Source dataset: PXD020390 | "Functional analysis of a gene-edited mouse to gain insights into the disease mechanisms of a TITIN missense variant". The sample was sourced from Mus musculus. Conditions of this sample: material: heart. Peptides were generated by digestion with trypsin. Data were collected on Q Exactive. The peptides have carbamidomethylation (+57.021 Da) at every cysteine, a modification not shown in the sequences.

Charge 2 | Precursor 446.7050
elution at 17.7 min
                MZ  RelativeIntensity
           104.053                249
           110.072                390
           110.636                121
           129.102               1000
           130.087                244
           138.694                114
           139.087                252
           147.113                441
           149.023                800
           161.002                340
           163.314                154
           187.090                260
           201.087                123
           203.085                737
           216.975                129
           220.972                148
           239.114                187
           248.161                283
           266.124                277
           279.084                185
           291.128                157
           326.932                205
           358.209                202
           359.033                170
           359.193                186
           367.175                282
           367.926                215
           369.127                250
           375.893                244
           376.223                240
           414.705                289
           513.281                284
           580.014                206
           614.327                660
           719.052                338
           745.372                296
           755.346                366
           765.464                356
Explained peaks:
- y1 +K, 147.113
- y2 +T, 248.161
- y3 +Q, 376.223
- y4 +H, 513.281
- y5 +T, 614.327
- y6 +M, 745.372
- b2 +M[+15.9949]M, 279.084
- y1-H2O, 129.102
- y1-NH3, 130.087
- y3-H2O, 358.209
- y3-NH3, 359.193
- parent-CH4SO++, 414.705
- internal-THQ, 367.175
- imm M, 104.053
- imm H, 110.072
Best candidate: M[+15.9949]MTHQTK, 0.90; alternatively MM[+15.9949]THQTK, 0.10
Calculated mass: 891.3943 Da | Mass error: +1.3 ppm | Intensity explained: 46% | Bonds covered: 6 of 6 | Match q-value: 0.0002 | Measured neutral mass: 891.395 Da